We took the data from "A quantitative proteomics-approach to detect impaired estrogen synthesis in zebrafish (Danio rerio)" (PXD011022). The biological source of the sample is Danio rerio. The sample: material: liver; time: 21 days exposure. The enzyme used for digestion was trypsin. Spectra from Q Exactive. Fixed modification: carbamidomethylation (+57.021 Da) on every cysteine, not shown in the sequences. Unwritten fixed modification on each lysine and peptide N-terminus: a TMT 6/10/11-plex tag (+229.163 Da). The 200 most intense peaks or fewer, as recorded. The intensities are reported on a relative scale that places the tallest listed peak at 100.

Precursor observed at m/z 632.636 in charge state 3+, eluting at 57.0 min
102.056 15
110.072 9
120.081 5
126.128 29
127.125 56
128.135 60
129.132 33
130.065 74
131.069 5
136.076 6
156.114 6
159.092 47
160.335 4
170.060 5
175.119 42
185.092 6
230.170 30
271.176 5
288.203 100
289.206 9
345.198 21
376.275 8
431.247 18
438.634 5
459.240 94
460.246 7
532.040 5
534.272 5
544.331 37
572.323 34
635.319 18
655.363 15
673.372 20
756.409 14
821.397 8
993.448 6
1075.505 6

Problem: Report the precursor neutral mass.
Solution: First m/z − 1.00728, then × 3: 1894.886 Da.

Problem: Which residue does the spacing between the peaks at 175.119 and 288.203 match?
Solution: The step is 113.084; leucine or isoleucine (L/I) has residue mass 113.084 and matches it.

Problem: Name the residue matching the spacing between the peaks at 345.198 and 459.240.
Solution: Gap of 114.042 observed, consistent with residue mass 114.043 for asparagine (N).

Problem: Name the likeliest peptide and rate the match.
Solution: DNLTTEGDWTMDIR, firm, 99%

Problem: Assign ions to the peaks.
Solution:
- 175.119: y1
- 288.203: y2
- 534.272: y4
- 635.319: y5
- 821.397: y6
- 993.448: y8
- 345.198: b1
- 459.240: b2
- 572.323: b3
- 673.372: b4
- 1075.505: b8
- 271.176: y2-17
- 655.363: b4-18
- 756.409: b5-18
- 431.247: a2
- 544.331: a3
- 102.056: imm E
- 159.092: imm W
- 230.170: whole tag
- 126.128: tag reporter
- 127.125: tag reporter
- 128.135: tag reporter
- 129.132: tag reporter
- 289.206: y2 13C
- 460.246: b2 13C

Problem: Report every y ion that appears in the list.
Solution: y1, y2, y4, y5, y6 and y8.

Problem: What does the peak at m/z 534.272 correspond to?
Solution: The peak at m/z 534.272 is the ion y4, which here means the last 4 residues (MDIR), charge 1+.

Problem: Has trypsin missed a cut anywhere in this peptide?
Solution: None were missed.

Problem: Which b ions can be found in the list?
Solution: b1, b2, b3, b4 and b8.